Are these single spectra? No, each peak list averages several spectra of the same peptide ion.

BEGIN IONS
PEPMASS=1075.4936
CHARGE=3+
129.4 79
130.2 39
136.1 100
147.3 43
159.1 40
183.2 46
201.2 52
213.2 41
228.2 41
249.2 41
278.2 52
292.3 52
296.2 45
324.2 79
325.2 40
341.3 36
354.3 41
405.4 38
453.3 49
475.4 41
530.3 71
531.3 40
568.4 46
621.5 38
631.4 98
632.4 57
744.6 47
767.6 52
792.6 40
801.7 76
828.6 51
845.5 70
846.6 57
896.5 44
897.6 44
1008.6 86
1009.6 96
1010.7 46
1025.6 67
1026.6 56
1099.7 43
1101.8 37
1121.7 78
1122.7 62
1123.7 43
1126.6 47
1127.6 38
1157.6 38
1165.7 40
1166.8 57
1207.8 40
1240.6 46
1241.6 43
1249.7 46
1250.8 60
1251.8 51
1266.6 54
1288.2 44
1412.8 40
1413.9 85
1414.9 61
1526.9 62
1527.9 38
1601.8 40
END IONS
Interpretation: HWESLNEETGGMNDVLYQLYTITHDMK (0.99)
Stretches of unproven order: H1-W2, S4-N6, M12-L16, H24-D25
Peak annotations: 147.3: y1, 278.2: y2, 530.3: y4, 631.4: y5, 744.6: y6, 845.5: y7, 1008.6: y8, 1121.7: y9, 1249.7: y10, 1412.8: y11, 324.2: b2, 453.3: b3, 767.6: b6, 896.5: b7, 1025.6: b8, 1126.6: b9, 1240.6: b11, 296.2: a2, 136.1: imm(Y), 159.1: imm(W), 1026.6: b8 isotope, 1122.7: y9 isotope, 1127.6: b9 isotope, 1241.6: b11 isotope

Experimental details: Sample from Zea mays. Fragmented using HCD. MS2 resolution: low (0.5 m/z tolerance).